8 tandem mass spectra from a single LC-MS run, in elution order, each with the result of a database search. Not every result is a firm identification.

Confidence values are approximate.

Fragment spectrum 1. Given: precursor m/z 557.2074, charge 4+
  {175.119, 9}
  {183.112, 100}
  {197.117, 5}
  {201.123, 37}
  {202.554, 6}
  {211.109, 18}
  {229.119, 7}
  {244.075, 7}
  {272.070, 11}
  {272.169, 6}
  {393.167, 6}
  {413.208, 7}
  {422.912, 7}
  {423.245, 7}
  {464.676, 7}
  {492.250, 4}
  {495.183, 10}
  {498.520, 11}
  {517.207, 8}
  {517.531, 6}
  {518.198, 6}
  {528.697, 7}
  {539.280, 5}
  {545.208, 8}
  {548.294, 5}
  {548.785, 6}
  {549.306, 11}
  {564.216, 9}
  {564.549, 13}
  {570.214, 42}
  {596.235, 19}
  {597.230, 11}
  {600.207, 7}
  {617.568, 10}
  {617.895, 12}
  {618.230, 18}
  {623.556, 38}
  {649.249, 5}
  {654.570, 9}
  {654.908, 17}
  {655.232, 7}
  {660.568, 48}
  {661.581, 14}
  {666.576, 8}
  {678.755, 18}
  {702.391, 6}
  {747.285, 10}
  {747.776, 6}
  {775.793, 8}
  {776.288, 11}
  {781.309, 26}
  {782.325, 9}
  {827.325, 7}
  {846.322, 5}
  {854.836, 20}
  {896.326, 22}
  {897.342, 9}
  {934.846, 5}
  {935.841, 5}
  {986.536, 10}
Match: EVEC[Carbamidomethyl]GTGHYC[Carbamidomethyl]HDGQTC[Carbamidomethyl]C[Carbamidomethyl]R
Confidence in the match: high
PTMs: carbamidomethylation on C4, carbamidomethylation on C10, carbamidomethylation on C16 and carbamidomethylation on C17; Theoretical neutral mass: 2224.8143 Da; Error: -6.2 ppm; Cleavages seen: 13 of 17; Organism: Cricetulus griseus; Specificity: one end was not made by the enzyme; Residues the ladder does not order: E1-V2, G5-T6, G13-Q14
Peak assignments:
| m/z | ion |
|---|---|
| 175.119 | y1 |
| 495.183 | y3 |
| 596.235 | y4 |
| 781.309 | y6 |
| 896.326 | y7 |
| 678.755 | y10++ |
| 747.285 | y11++ |
| 498.520 | y11+++ |
| 775.793 | y12++ |
| 517.531 | y12+++ |
| 854.836 | y14++ |
| 570.214 | y14+++ |
| 934.846 | y15++ |
| 623.556 | y15+++ |
| 666.576 | y16+++ |
| 229.119 | b2 |
| 518.198 | b4 |
| 517.207 | b9++ |
| 597.230 | b10++ |
| 846.322 | y14-NH3++ |
| 211.109 | b2-H2O |
| 201.123 | a2 |

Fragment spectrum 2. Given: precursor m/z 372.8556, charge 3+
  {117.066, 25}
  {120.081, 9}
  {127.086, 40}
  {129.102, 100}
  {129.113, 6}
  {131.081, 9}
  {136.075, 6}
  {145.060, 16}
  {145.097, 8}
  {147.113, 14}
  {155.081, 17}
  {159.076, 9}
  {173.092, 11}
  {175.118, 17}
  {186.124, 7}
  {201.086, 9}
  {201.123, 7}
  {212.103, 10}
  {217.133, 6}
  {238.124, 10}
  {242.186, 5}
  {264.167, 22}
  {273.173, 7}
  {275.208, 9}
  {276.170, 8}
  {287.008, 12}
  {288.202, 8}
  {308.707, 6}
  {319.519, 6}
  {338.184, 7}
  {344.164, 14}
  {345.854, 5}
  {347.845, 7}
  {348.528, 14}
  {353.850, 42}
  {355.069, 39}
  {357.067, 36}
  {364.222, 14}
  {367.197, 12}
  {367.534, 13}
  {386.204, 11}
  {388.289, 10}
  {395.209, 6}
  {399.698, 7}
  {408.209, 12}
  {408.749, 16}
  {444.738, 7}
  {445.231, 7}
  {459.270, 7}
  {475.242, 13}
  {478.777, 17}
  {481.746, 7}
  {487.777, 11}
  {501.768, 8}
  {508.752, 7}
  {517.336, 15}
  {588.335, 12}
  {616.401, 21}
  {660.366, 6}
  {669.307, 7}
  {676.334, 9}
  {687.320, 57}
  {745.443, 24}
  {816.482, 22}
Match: GPFKPDHYR
Confidence in the match: high
PTMs: none; Theoretical neutral mass: 1115.5512 Da; Error: -5.6 ppm; Cleavages seen: 7 of 8; Organism: Cricetulus griseus; Specificity: one end was not made by the enzyme; Residues the ladder does not order: P5-D6
Peak assignments:
| m/z | ion |
|---|---|
| 175.118 | y1 |
| 338.184 | y2 |
| 475.242 | y3 |
| 238.124 | y3++ |
| 687.320 | y5 |
| 344.164 | y5++ |
| 408.209 | y6++ |
| 481.746 | y7++ |
| 353.850 | y8+++ |
| 155.081 | b2 |
| 669.307 | y5-H2O |
| 399.698 | y6-NH3++ |
| 127.086 | a2 |
| 120.081 | imm. F |
| 129.113 | imm. R |
| 136.075 | imm. Y |

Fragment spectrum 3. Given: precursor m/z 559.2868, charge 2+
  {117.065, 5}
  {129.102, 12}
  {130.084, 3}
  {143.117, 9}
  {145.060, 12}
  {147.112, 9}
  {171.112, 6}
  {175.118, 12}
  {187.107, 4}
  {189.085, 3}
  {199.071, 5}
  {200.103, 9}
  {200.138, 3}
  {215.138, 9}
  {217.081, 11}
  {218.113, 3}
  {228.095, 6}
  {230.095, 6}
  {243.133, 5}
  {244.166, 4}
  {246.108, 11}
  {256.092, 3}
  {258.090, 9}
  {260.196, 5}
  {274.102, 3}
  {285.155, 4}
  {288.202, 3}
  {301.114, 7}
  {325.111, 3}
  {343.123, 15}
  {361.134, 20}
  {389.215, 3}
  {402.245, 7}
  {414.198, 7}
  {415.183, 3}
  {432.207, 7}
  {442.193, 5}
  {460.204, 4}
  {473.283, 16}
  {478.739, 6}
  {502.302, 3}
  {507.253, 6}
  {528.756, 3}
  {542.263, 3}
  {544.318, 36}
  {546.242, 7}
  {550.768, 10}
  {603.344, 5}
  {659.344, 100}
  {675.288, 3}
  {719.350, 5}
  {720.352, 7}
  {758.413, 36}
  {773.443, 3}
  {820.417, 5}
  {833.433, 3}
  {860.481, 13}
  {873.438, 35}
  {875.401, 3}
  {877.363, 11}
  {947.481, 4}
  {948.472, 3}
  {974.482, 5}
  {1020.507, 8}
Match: PC[Carbamidomethyl]SGLTGANLK
Confidence in the match: medium
Next best: PC[Carbamidomethyl]SGLTGANIK (very low)
The sequence fits with Ile and with Leu.
Peak assignments, assuming the first:
| m/z | ion |
|---|---|
| 147.112 | y1 |
| 260.196 | y2 |
| 603.344 | y6 |
| 773.443 | y8 |
| 860.481 | y9 |
| 1020.507 | y10 |
| 258.090 | b2 |
| 129.102 | y1-H2O |
| 130.084 | y1-NH3 |
| 230.095 | a2 |
| 550.768 | prec-NH3++ |

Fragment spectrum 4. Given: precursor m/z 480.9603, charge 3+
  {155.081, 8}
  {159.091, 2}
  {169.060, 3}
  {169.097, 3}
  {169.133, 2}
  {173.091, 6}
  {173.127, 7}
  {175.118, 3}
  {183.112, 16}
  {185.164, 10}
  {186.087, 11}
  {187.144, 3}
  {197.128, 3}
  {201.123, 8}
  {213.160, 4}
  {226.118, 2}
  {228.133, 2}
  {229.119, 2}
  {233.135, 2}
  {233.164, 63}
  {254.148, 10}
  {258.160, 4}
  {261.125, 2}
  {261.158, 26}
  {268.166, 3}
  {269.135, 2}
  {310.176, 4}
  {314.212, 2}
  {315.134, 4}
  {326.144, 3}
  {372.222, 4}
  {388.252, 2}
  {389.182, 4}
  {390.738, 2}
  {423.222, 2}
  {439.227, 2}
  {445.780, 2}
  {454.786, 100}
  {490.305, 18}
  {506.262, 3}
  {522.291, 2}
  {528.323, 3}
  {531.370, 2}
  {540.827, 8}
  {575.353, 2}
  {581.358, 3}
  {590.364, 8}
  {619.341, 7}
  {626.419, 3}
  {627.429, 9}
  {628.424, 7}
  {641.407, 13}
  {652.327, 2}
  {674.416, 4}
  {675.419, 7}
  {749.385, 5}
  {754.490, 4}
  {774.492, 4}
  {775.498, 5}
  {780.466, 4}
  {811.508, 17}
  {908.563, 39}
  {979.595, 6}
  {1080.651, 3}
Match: FLVTAPGIIRPGAK isolated at M+1
Confidence in the match: high
PTMs: none; Theoretical neutral mass: 1438.8660 Da; Cleavages seen: 9 of 13; Residues the ladder does not order: F1-L2, P11-K14
Peak assignments:
| m/z | ion |
|---|---|
| 372.222 | y4 |
| 528.323 | y5 |
| 641.407 | y6 |
| 754.490 | y7 |
| 811.508 | y8 |
| 908.563 | y9 |
| 454.786 | y9++ |
| 979.595 | y10 |
| 490.305 | y10++ |
| 1080.651 | y11 |
| 540.827 | y11++ |
| 590.364 | y12++ |
| 261.158 | b2 |
| 201.123 | y2-NH3 |
| 581.358 | y12-H2O++ |
| 233.164 | a2 |
| 155.081 | int PG |
| 169.097 | int AP |
| 173.091 | int TA |
| 185.164 | int LV-CO |
| 213.160 | int LV |
| 226.118 | int APG |
| 268.166 | int PGI |

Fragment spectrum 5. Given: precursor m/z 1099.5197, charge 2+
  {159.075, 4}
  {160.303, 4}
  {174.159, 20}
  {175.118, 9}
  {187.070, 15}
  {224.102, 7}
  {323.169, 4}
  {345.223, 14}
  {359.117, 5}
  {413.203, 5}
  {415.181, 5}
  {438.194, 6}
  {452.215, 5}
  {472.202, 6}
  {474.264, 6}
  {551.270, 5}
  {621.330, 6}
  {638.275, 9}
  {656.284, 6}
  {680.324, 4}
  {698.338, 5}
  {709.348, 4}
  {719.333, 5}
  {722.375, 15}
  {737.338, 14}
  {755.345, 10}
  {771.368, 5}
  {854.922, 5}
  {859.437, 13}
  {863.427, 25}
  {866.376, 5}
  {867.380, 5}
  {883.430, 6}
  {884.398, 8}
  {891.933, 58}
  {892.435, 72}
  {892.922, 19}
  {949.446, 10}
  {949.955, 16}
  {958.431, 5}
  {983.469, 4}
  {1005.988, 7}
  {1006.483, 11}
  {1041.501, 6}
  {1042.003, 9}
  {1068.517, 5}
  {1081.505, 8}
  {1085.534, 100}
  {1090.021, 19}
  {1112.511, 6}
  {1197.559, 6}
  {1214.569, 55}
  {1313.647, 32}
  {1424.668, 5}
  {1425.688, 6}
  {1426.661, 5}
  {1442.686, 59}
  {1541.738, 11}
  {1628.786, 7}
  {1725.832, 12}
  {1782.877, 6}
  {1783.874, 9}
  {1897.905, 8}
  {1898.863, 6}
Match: DALDGPSVEVEPEHTFEGLR isolated at M+1
Confidence in the match: high
PTMs: none; Theoretical neutral mass: 2196.0335 Da; Cleavages seen: 17 of 19; Residues the ladder does not order: P12-E13, G18-L19
Peak assignments:
| m/z | ion |
|---|---|
| 175.118 | y1 |
| 345.223 | y3 |
| 474.264 | y4 |
| 621.330 | y5 |
| 722.375 | y6 |
| 859.437 | y7 |
| 1085.534 | y9 |
| 1214.569 | y10 |
| 1313.647 | y11 |
| 1442.686 | y12 |
| 1541.738 | y13 |
| 771.368 | y13++ |
| 1628.786 | y14 |
| 1725.832 | y15 |
| 863.427 | y15++ |
| 1782.877 | y16 |
| 891.933 | y16++ |
| 1897.905 | y17 |
| 949.446 | y17++ |
| 1005.988 | y18++ |
| 1041.501 | y19++ |
| 187.070 | b2 |
| 415.181 | b4 |
| 472.202 | b5 |
| 656.284 | b7 |
| 755.345 | b8 |
| 884.398 | b9 |
| 983.469 | b10 |
| 1112.511 | b11 |
| 1068.517 | y9-NH3 |
| 1197.559 | y10-NH3 |
| 1424.668 | y12-H2O |
| 854.922 | y15-NH3++ |
| 883.430 | y16-NH3++ |
| 638.275 | b7-H2O |
| 737.338 | b8-H2O |
| 866.376 | b9-H2O |
| 159.075 | a2 |
| 1090.021 | prec-H2O++ |
| 413.203 | int PSVE |
| 867.380 | b9-H2O M+1 |
| 892.435 | y16++ M+1 |
| 949.955 | y17++ M+1 |
| 1006.483 | y18++ M+1 |
| 1042.003 | y19++ M+1 |
| 1783.874 | y16 M+1 |

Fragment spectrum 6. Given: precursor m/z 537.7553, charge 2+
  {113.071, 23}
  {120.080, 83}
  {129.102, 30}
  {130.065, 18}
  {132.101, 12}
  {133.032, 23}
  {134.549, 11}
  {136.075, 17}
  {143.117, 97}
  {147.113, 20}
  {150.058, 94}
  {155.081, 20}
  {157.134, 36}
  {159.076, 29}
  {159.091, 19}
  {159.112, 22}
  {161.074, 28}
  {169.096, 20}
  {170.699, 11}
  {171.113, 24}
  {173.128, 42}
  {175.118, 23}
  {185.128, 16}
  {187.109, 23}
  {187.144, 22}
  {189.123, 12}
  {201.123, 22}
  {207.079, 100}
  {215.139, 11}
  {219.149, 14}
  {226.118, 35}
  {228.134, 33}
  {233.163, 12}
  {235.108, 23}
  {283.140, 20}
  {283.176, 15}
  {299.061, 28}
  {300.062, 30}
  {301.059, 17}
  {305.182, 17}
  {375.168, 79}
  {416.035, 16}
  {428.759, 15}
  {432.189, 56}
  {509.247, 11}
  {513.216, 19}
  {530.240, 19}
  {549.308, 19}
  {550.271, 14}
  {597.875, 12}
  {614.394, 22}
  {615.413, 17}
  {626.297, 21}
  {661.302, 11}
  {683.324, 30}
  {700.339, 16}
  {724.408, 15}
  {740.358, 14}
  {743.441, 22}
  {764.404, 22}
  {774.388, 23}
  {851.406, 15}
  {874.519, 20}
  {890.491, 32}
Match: GIGMGNLGPAGM
Confidence in the match: high
PTMs: none; Theoretical neutral mass: 1073.4998 Da; Error: -3.5 ppm; Cleavages seen: 7 of 11; Specificity: one end was not made by the enzyme; Residues the ladder does not order: G1-I2, M4-N6, P9-A10
Peak assignments:
| m/z | ion |
|---|---|
| 150.058 | y1 |
| 207.079 | y2 |
| 375.168 | y4 |
| 432.189 | y5 |
| 171.113 | b2 |
| 228.134 | b3 |
| 530.240 | b6 |
| 700.339 | b8 |
| 513.216 | b6-NH3 |
| 626.297 | b7-NH3 |
| 683.324 | b8-NH3 |
| 851.406 | b10-NH3 |
| 143.117 | a2 |
| 226.118 | int GPA |
| 283.140 | int GPAG |

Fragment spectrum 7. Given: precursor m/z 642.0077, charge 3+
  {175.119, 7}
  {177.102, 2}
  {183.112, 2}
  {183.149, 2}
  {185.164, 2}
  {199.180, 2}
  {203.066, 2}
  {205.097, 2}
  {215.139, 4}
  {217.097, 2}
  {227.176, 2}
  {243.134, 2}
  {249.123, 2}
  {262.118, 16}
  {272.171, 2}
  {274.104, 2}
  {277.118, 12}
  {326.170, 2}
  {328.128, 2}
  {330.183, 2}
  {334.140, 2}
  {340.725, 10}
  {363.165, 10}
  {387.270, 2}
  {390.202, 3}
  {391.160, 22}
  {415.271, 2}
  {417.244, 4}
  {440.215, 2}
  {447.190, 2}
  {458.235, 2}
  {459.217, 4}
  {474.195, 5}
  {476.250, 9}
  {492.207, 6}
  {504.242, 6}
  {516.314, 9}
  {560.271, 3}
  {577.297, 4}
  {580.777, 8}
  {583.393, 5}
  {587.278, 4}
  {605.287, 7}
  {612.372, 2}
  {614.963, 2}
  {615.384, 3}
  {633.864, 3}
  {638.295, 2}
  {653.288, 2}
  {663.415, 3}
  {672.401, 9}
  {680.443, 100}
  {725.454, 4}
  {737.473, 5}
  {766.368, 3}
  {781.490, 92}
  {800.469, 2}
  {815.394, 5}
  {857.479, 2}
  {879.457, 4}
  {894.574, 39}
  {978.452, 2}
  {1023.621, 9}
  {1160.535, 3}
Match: SDALEHLLSTGQGVVLER
Confidence in the match: fairly high
PTMs: none; Theoretical neutral mass: 1923.0062 Da; Error: -2.5 ppm; Cleavages seen: 12 of 17; Specificity: one end was not made by the enzyme; Residues the ladder does not order: S1-D2, L4-H6, S9-T10, L16-E17
Peak assignments:
| m/z | ion |
|---|---|
| 175.119 | y1 |
| 417.244 | y3 |
| 516.314 | y4 |
| 615.384 | y5 |
| 672.401 | y6 |
| 800.469 | y7 |
| 857.479 | y8 |
| 203.066 | b2 |
| 274.104 | b3 |
| 653.288 | b6 |
| 766.368 | b7 |
| 879.457 | b8 |

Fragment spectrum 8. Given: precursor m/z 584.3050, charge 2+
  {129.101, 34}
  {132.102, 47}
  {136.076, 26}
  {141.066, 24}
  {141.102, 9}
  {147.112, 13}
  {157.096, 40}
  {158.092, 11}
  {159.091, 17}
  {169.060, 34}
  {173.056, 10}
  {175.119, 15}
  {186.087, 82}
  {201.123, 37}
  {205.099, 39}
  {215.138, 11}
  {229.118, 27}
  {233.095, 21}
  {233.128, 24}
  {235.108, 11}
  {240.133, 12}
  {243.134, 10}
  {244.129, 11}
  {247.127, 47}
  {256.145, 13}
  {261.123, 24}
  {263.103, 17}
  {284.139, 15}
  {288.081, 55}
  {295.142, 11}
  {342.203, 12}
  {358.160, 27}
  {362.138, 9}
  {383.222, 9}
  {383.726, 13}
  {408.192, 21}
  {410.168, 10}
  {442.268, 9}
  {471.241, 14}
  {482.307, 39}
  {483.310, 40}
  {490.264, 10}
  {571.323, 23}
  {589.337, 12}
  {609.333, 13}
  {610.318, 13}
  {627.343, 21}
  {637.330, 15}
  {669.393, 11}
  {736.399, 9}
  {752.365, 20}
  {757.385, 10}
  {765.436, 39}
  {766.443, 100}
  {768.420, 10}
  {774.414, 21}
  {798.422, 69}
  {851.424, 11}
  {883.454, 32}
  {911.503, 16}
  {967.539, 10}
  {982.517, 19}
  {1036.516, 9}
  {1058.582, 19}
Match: ANVDKVFFDL
Confidence in the match: high
PTMs: none; Theoretical neutral mass: 1166.5972 Da; Error: -1.5 ppm; Cleavages seen: 7 of 9; Specificity: one end was not made by the enzyme; Residues the ladder does not order: A1-N2, K5-V6
Peak assignments:
| m/z | ion |
|---|---|
| 132.102 | y1 |
| 247.127 | y2 |
| 768.420 | y6 |
| 883.454 | y7 |
| 982.517 | y8 |
| 186.087 | b2 |
| 627.343 | b6 |
| 774.414 | b7 |
| 1036.516 | b9 |
| 229.118 | y2-H2O |
| 169.060 | b2-NH3 |
| 609.333 | b6-H2O |
| 610.318 | b6-NH3 |
| 757.385 | b7-NH3 |
| 158.092 | a2 |
| 410.168 | int FFD |
| 442.268 | int VDKV |
| 490.264 | int DKVF |

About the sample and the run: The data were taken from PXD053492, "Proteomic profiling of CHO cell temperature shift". Biological source: Cricetulus griseus. Sample details: strain: CHO-K1 (monoclonal antibody producing); material: cells; medium: SFM-II; treatment: temperature shift to 31 °C. The proteins were cleaved with trypsin. The instrument was Orbitrap Eclipse, and the fragmentation method was HCD.